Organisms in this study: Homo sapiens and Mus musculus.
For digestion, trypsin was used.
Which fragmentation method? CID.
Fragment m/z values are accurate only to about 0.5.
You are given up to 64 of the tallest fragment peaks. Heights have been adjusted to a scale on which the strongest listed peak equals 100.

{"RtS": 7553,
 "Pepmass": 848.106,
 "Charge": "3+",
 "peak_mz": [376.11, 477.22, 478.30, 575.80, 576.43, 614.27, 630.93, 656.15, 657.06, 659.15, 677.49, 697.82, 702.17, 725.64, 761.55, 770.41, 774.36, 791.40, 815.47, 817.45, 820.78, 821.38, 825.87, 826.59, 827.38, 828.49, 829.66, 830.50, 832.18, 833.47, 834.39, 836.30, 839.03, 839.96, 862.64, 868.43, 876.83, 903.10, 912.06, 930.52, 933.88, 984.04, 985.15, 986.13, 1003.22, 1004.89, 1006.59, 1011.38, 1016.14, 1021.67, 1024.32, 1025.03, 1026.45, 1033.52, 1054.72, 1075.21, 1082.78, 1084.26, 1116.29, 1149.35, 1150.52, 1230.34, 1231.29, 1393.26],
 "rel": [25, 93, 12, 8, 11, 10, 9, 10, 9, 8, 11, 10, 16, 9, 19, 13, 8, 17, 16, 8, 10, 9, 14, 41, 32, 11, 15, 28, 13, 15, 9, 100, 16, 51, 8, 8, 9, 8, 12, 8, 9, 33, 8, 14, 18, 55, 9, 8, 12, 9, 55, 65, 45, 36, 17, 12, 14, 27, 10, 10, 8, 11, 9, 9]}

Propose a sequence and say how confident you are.
1. NQM(+15.99)QIASTLLNYGAETNTVTK(+229.16) (99%)

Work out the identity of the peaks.
m/z 376.11: y(1)
m/z 477.22: y(2)
m/z 791.40: y(5)
m/z 770.41: y(12)++
m/z 826.59: y(13)++
m/z 702.17: b(6)
m/z 725.64: b(13)++
m/z 825.87: b(15)++
m/z 984.04: b(18)++
m/z 1033.52: b(19)++
m/z 774.36: y(5)-NH3
m/z 1024.32: b(19)-H2O++
m/z 478.30: y(2) 13C

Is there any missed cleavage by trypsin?
There are none.

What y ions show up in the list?
y1, y2, y5, y12 and y13.